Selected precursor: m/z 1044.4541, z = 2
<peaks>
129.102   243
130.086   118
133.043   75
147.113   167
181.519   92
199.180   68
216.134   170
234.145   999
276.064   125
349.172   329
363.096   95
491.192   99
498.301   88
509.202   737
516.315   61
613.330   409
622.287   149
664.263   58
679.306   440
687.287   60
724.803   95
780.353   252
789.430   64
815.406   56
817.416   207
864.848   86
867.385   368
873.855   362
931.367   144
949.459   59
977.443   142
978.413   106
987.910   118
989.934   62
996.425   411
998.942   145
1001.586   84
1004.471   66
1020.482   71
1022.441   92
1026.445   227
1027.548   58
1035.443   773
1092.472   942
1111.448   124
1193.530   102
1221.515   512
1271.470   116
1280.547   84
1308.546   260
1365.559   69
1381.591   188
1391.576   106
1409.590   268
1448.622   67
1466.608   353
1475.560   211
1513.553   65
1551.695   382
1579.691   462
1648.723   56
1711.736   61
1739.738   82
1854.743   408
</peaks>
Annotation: 129.10 -> y1-H2O+; 130.09 -> y1-NH3+; 133.04 -> immonium C(cam); 147.11 -> y1+; 199.18 -> a2+; 216.13 -> y2-H2O+; 234.15 -> y2+; 276.06 -> internal C[+57.0215]D; 349.17 -> y3+; 363.10 -> internal C[+57.0215]DS; 491.19 -> y4-H2O+; 498.30 -> b4+; 509.20 -> y4+; 613.33 -> b5+; 622.29 -> y5+; 679.31 -> y6+; 724.80 -> b13-H2O++; 780.35 -> y7+; 817.42 -> b7+; 864.85 -> y15-H2O++; 867.39 -> y8+; 873.86 -> y15++; 931.37 -> y16++; 977.44 -> b8+; 978.41 -> y9-H2O+; 987.91 -> y17++; 996.43 -> y9+; 1035.44 -> parent-H2O++; 1092.47 -> b9+; 1111.45 -> y10+; 1221.52 -> b10+; 1271.47 -> y11+; 1280.55 -> a11+; 1308.55 -> b11+; 1381.59 -> a12+; 1391.58 -> b12-H2O+; 1409.59 -> b12+; 1448.62 -> b13-H2O+; 1466.61 -> b13+; 1475.56 -> y13+; 1551.70 -> a14+; 1579.69 -> b14+; 1711.74 -> a15+; 1739.74 -> b15+; 1854.74 -> b16+
Call: LLDRDGFC[+57.0215]DESTGLC[+57.0215]DSK
Reliability: 99%
Monoisotopic mass: 2086.8936 Da | Explained intensity: 89% | Cleavages seen: 16 of 17 | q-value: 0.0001 | Order taken from the database: G6-F7

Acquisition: Taxonomy: Lathyrus oleraceus. The sample: material: chloroplast membrane fraction; extract: sucrose gradient membrane fraction, in-gel tryptic digest. The digesting enzyme was trypsin. Mass spectrometer used: Orbitrap Eclipse.